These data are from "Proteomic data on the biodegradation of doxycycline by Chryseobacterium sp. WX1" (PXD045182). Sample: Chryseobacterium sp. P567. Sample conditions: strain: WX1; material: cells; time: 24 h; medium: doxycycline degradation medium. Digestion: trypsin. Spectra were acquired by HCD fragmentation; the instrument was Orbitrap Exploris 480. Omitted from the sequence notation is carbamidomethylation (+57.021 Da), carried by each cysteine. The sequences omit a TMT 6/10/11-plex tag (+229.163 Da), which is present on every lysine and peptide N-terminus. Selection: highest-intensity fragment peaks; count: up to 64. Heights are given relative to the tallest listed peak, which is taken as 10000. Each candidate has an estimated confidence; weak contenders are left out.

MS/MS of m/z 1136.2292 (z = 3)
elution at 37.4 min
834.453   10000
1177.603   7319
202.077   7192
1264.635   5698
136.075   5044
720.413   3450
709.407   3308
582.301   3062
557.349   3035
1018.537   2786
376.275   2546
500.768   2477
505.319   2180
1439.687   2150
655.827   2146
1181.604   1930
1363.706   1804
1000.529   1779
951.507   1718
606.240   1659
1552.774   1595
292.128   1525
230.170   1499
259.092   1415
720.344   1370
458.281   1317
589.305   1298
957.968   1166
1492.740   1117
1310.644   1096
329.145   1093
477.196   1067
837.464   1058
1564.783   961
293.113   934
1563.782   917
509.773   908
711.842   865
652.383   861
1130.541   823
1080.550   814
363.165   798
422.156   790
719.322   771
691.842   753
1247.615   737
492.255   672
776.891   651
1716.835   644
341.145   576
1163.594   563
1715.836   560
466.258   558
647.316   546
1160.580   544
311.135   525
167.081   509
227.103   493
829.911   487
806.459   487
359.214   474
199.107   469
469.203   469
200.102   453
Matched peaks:
834.453  b5
1177.603  y8
1264.635  y9
136.075  imm. Y
720.413  b4
709.407  y4
557.349  b3
1018.537  b7
376.275  y1
505.319  y2
1439.687  b10
1181.604  b8
1363.706  y10
1000.529  b7-H2O
951.507  y6
606.240  int(PSYEE)
1552.774  b11
292.128  int(YQ)
230.170  intact tag
259.092  int(EE)
458.281  b2
589.305  y8 2+
1492.740  y11
1310.644  b9
329.145  int(QAE)
477.196  int(PSYE)
837.464  y5
1564.783  y12 M+1
293.113  int(YE)
1563.782  y12
652.383  y3
1130.541  prec-NH3 3+
1080.550  y7
363.165  int(YQA)
422.156  int(YEE)
719.322  int(PSYEEL)
1247.615  y9-NH3
1716.835  b12 M+1
341.145  int(PEN)
1163.594  b8-H2O
1715.836  b12
1160.580  y8-NH3
311.135  int(QAE-H2O)
227.103  int(PE)
806.459  a5
359.214  b1
199.107  int(PE-CO)
469.203  int(PENQ)
200.102  int(QA)
Proposed peptide: EVVYNPSYEELYQAEVSPENQGFEK, probability 0.99
Modifications: only the fixed ones
Formula: C148[13C]8H230N32[15N]2O51
Mass error: -0.0 ppm
Matched intensity: 78%
Specificity: one end was not made by the enzyme
Stretches of unproven order: P6-S7